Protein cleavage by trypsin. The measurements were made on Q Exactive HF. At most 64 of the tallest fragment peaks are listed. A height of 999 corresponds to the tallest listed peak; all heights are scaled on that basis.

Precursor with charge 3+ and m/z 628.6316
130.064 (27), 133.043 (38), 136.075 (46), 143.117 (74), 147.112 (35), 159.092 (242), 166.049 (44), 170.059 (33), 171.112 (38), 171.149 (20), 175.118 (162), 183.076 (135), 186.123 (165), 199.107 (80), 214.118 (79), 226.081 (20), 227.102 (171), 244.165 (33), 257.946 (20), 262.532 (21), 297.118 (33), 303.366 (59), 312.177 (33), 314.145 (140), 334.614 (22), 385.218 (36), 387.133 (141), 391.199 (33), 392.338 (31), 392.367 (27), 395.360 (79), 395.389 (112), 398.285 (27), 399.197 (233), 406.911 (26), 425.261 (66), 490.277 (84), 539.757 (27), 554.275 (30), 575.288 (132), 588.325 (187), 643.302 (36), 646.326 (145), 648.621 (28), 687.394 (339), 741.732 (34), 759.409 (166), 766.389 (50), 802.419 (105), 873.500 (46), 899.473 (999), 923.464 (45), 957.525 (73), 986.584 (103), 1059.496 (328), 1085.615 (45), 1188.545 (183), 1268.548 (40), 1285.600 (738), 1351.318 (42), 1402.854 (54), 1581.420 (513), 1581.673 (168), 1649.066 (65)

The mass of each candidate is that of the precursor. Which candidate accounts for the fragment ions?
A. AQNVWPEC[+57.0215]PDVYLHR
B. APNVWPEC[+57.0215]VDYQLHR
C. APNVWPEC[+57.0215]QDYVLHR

Answer: A

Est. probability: 99%
Peak annotations:
C(cam) immonium 133.043
Y immonium 136.075
W immonium 159.092
y1 175.118
b2-NH3 183.076
internal NV-CO 186.123
internal PE-CO 199.107
internal NV 214.118
internal PE 227.102
b3-NH3 297.118
y2 312.177
b3 314.145
internal PEC[+57.0215] 387.133
y3 425.261
y4 588.325
y10^2+ 643.302
y5 687.394
y6 802.419
y7 899.473
y8 1059.496
y9 1188.545
y10 1285.600